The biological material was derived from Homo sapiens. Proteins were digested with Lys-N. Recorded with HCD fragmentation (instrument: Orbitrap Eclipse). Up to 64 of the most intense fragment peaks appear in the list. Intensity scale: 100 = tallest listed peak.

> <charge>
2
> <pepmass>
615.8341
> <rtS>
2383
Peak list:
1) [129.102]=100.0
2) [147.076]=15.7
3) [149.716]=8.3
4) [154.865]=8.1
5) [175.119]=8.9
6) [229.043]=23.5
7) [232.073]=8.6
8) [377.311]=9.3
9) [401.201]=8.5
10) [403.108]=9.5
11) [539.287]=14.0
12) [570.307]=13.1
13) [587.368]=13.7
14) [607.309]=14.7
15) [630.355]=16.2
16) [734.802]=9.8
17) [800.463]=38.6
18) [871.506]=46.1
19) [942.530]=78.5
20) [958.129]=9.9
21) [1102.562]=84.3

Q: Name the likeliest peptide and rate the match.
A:
#1 KC[+57.0215]AAGLAELAAR | secure

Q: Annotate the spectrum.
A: 1102.56 = y11; 942.53 = y10; 871.51 = y9; 800.46 = y8; 630.36 = y6; 607.31 = precursor-17^2+; 175.12 = y1; 232.07 = internal-C[+57.0215]A; 401.20 = b8^2+

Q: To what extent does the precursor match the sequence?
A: Against the calculated m/z of 615.8348, the error is -1.1 ppm.

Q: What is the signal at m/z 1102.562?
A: m/z 1102.562 represents y11, namely the last 11 residues (CAAGLAELAAR), charge 1+.

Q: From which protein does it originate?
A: COP9 signalosome complex subunit 1 (GPS1, Q13098), residues 250 to 261.